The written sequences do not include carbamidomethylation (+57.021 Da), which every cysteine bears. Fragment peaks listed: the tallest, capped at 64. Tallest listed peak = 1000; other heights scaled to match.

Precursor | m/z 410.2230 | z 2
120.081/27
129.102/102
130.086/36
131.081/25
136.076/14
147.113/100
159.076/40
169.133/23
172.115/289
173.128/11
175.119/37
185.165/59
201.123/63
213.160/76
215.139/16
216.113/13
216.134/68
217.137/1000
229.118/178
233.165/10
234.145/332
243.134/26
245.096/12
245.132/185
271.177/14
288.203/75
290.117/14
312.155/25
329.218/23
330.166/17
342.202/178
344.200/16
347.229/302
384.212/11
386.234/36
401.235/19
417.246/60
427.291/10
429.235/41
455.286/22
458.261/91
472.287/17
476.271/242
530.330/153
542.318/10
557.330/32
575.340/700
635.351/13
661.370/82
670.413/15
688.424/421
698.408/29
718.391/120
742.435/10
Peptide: TGMLELR
How sure: fairly confident
PTMs: none
Molecular formula: C34H62N10O11S
Mass error: -0.7 ppm
Matched intensity: 11%
Backbone bonds with an ion: 6 of 6
Protein: Arf-GAP with Rho-GAP domain, ANK repeat and PH domain-containing protein 3 (ARAP3, Q8WWN8)
Position in protein: 398-404
Taxon: Homo sapiens
Measured neutral mass: 818.431 Da
Residues whose order the peaks leave open: none
Fragment assignments: 131.08: a2; 159.08: b2; 175.12: y1; 271.18: y2-NH3; 288.20: y2; 290.12: b3; 417.25: y3; 530.33: y4; 661.37: y5; 718.39: y6

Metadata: Derived from Homo sapiens. Conditions of this sample: strain: U2OS; material: cells; genotype: overexpression of TMEM55B-GFP; extract: GFP immunoprecipitation, gel bands. Proteolysis was carried out with trypsin. Measured on Orbitrap Fusion Lumos (HCD).